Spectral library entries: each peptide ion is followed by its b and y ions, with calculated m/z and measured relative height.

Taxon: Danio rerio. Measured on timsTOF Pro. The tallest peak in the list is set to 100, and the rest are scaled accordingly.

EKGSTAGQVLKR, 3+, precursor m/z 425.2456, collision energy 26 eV
303.214, Intensität 34 = y2
386.245, Intensität 83 = y7++
416.298, Intensität 95 = y3
480.285, Intensität 81 = y9++
508.796, Intensität 76 = y10++
515.366, Intensität 100 = y4
631.305, Intensität 44 = b7
643.425, Intensität 17 = y5
700.446, Intensität 81 = y6
759.363, Intensität 63 = b8
771.484, Intensität 32 = y7
872.531, Intensität 15 = y8
959.563, Intensität 71 = y9

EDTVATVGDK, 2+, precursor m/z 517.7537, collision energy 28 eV
262.140, Intensität 42 = y2
319.161, Intensität 71 = y3
445.193, Intensität 80 = b4
519.277, Intensität 100 = y5
590.314, Intensität 47 = y6
617.278, Intensität 83 = b6
689.383, Intensität 41 = y7
790.430, Intensität 73 = y8
888.395, Intensität 17 = b9
905.457, Intensität 34 = y9

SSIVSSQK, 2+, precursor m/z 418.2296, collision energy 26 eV
275.171, Intensität 100 = y2
288.155, Intensität 29 = b3
362.203, Intensität 84 = y3
387.224, Intensität 39 = b4
449.235, Intensität 83 = y4
548.304, Intensität 57 = y5
661.388, Intensität 83 = y6
748.420, Intensität 26 = y7

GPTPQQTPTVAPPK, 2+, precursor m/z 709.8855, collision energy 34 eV
244.166, Intensität 32 = y2
256.129, Intensität 45 = b3
341.218, Intensität 100 = y3
353.182, Intensität 20 = b4
412.255, Intensität 86 = y4
481.241, Intensität 13 = b5
511.324, Intensität 28 = y5
609.299, Intensität 18 = b6
612.372, Intensität 23 = y6
709.424, Intensität 55 = y7
710.347, Intensität 31 = b7
807.400, Intensität 24 = b8
810.472, Intensität 27 = y8
908.447, Intensität 7 = b9
938.531, Intensität 12 = y9
1007.516, Intensität 7 = b10
1066.589, Intensität 22 = y10
1078.553, Intensität 5 = b11
1163.642, Intensität 6 = y11
1264.690, Intensität 6 = y12

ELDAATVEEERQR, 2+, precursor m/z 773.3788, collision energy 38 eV
303.178, Intensität 53 = y2
358.161, Intensität 100 = b3
429.198, Intensität 68 = b4
459.279, Intensität 70 = y3
500.235, Intensität 28 = b5
588.321, Intensität 73 = y4
601.283, Intensität 56 = b6
700.351, Intensität 54 = b7
717.364, Intensität 65 = y5
829.394, Intensität 61 = b8
846.406, Intensität 28 = y6
945.475, Intensität 28 = y7
1046.522, Intensität 20 = y8
1303.624, Intensität 30 = y11

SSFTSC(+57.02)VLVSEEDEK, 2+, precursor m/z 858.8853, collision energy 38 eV
276.155, Intensität 41 = y2
322.140, Intensität 28 = b3
391.182, Intensität 21 = y3
423.187, Intensität 38 = b4
510.219, Intensität 23 = b5
520.225, Intensität 23 = y4
649.268, Intensität 22 = y5
670.250, Intensität 12 = b6
736.300, Intensität 100 = y6
769.319, Intensität 36 = b7
835.368, Intensität 42 = y7
882.403, Intensität 14 = b8
948.452, Intensität 34 = y8
981.471, Intensität 21 = b9
1047.520, Intensität 5 = y9
1068.503, Intensität 20 = b10
1197.546, Intensität 15 = b11
1207.551, Intensität 10 = y10
1294.583, Intensität 21 = y11
1395.631, Intensität 20 = y12